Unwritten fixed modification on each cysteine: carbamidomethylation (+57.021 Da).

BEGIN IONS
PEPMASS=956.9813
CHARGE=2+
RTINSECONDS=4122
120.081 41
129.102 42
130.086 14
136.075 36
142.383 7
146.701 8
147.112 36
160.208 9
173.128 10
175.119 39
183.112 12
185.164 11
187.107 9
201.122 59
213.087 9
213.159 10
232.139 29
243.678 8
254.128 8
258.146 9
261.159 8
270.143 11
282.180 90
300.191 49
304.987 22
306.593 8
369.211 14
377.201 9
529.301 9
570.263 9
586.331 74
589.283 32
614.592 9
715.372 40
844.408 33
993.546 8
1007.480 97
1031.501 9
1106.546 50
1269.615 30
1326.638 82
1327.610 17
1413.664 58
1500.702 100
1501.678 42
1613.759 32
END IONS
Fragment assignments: 175.119 [y1], 232.139 [y2], 529.301 [y5], 586.331 [y6], 715.372 [y7], 844.408 [y8], 1007.480 [y9], 1106.546 [y10], 1269.615 [y11], 1326.638 [y12], 1413.664 [y13], 1500.702 [y14], 1613.759 [y15], 201.122 [b2], 300.191 [b3], 183.112 [b2-18], 282.180 [b3-18], 173.128 [a2], 185.164 [internal VL-28], 187.107 [internal SV], 213.159 [internal VL], 258.146 [internal SLG], 136.075 [imm Y]
Putative peptide: LSVLSSGYVYEEGPSLGR (very high)
Modified residues: none; Theoretical neutral mass: 1911.9578 Da; Mass error: -5.1 ppm; Intensity explained: 72%; Cleavages seen: 14 of 17; Observed mass: 1911.948 Da; Order taken from the database: L1-S2, P14-L16

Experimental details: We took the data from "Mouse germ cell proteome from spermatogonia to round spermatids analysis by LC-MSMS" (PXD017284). Organism(s): Mus musculus. Recorded for this sample: material: male germ cells; fraction: fraction 3. The peptides come from proteins digested with trypsin. The spectra come from Q Exactive HF, and fragmentation was by HCD.